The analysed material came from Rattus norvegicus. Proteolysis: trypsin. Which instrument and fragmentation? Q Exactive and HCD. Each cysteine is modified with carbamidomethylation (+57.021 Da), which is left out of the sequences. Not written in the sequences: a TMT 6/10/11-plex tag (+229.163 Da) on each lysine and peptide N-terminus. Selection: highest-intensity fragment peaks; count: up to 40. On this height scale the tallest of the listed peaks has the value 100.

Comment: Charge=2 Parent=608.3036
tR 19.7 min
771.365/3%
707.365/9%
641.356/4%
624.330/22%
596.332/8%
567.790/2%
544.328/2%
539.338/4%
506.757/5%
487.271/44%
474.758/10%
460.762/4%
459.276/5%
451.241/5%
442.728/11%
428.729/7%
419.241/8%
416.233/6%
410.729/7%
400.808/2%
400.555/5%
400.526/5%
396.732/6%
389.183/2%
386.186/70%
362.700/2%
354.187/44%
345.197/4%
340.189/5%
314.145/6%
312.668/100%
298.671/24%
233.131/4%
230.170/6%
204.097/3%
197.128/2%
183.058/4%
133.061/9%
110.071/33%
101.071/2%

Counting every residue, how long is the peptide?
9 residues in total.

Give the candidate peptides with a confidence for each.
DAAHM(ox)LQAN
Confidence: very high

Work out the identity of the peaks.
101.071 immonium Q, 110.071 immonium H, 133.061 y1, 204.097 y2, 230.170 tag ion, 312.668 b4^2, 314.145 y3-H2O, 345.197 b1, 386.186 b5^2, 389.183 internal-M(ox)LQ, 416.233 b2, 442.728 b6^2, 459.276 a3, 487.271 b3, 506.757 b7^2, 596.332 a4, 624.330 b4, 707.365 b5-CH4SO, 771.365 b5

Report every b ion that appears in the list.
b1, b2, b3, b4, b5, b6 and b7.